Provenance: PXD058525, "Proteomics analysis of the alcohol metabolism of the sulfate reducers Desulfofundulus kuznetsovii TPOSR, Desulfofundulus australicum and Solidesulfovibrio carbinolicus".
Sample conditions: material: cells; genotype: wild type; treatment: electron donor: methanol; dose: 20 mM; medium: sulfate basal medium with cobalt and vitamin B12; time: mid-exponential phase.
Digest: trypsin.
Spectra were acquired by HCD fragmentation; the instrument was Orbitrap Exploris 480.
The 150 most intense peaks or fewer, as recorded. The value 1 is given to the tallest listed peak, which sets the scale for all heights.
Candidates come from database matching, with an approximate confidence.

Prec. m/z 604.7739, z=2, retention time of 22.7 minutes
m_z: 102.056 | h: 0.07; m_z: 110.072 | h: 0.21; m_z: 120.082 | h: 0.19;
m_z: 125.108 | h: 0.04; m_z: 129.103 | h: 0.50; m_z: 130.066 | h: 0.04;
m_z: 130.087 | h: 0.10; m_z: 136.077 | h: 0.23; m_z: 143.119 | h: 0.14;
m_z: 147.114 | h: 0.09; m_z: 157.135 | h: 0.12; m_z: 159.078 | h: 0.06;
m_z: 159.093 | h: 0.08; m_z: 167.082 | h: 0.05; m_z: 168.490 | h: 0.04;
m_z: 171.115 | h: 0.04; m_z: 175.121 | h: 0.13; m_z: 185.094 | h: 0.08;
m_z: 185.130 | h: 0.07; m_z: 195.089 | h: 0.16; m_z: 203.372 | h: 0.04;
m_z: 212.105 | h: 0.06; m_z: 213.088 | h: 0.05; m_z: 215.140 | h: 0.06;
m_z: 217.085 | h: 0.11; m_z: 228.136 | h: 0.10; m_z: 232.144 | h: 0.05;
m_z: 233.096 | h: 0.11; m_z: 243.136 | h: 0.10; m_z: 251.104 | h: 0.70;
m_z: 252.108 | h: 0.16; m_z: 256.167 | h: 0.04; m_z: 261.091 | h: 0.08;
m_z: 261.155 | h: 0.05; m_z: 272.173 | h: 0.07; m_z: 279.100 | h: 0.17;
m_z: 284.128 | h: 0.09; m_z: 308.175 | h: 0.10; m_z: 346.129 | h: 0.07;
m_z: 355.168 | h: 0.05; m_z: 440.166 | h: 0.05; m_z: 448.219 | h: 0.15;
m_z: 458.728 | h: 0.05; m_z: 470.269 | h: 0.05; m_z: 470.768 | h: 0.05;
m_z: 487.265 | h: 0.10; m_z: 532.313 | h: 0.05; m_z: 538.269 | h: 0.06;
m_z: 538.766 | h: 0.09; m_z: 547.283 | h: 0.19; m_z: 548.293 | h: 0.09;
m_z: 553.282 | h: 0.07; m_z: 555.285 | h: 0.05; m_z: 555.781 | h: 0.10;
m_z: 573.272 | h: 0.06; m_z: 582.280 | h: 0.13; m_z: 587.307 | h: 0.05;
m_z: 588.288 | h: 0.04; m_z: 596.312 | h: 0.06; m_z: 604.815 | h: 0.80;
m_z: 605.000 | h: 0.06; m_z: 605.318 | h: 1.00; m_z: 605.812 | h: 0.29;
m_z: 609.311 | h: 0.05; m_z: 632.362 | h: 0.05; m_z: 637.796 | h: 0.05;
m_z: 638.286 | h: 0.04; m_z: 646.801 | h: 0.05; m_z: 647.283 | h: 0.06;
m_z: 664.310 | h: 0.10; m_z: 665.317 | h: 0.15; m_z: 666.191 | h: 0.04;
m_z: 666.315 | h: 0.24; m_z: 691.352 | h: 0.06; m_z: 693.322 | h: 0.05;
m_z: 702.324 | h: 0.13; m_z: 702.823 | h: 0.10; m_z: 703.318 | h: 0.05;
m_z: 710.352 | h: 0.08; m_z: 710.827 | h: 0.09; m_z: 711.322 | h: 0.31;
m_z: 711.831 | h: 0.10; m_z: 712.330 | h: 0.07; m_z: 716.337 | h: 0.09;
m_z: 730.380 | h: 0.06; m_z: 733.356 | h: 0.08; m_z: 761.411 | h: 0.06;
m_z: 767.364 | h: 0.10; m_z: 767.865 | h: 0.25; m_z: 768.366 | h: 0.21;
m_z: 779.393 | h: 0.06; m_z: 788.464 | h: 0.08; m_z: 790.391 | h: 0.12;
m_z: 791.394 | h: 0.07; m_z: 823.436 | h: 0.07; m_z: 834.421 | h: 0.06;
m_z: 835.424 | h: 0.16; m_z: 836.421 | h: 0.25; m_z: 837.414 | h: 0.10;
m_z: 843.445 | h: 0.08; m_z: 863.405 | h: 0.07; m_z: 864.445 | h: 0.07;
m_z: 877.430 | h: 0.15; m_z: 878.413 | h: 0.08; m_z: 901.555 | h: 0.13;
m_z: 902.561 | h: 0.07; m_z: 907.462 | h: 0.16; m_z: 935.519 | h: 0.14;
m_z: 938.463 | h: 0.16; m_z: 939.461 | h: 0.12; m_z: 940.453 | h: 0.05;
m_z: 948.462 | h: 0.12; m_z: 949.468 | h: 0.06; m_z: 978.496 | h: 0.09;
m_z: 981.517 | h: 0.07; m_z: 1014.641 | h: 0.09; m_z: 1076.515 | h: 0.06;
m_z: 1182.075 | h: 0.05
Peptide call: EMASGWVSEGR
Probability: 0.90
Could also be: none in contention
Molecular formula: C50H77N15O18S | Precursor mass error: +3.4 ppm | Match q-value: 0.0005 | Precursor neutral mass: 1207.533 Da
Fragment assignments:
ion	m/z
y5	547.283
y4	448.219
y8	877.430
y1	175.121
y9	948.462
y7	790.391
a2	233.096
y6-NH3	716.337
b2	261.091
y6	733.356
imm. W	159.093
y7 13C	791.394
a1	102.056
y9 13C	949.468
y2	232.144
Probably mixed in: GHILASATLIGR, 2+, precursor 604.86. Ions: b2 195.089, b3 308.175, y8 788.464, y9 901.555, y10 1014.641